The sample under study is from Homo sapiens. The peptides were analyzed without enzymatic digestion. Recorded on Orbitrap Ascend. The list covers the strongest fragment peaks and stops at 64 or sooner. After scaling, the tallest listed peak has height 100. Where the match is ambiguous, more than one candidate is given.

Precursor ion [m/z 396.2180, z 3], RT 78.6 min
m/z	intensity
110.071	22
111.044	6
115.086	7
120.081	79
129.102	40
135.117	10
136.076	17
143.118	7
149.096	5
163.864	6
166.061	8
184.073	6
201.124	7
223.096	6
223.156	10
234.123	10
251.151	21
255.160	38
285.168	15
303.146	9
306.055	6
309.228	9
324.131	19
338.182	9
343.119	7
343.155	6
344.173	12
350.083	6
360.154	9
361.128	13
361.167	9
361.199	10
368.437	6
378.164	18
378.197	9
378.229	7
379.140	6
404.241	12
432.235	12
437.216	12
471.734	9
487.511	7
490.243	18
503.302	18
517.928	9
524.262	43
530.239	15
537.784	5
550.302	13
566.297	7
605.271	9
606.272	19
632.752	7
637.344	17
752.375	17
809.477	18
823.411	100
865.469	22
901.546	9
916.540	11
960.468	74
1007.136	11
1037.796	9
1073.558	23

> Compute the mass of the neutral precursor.
M = (m/z − 1.00728) × 3 = 1185.632 Da.

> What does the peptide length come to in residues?
Residues: 9.

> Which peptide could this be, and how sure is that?
IIHADIYRW, 99%

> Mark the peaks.
823.411 = y6+, 960.468 = y7+, 524.262 = y3+, 1073.558 = y8+, 110.071 = Imm-H, 324.131 = internal HAD, 752.375 = y5+, 637.344 = y4+, 136.076 = Imm-Y, 550.302 = b5+, 437.216 = internal IHAD, 344.173 = y2-NH3+, 361.199 = y2+, 471.734 = y7-H2O++

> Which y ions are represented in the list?
y2, y3, y4, y5, y6, y7 and y8.

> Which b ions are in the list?
b5.

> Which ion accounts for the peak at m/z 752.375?
The ion at m/z 752.375 is y5+, corresponding to the last 5 residues (DIYRW), charge 1+.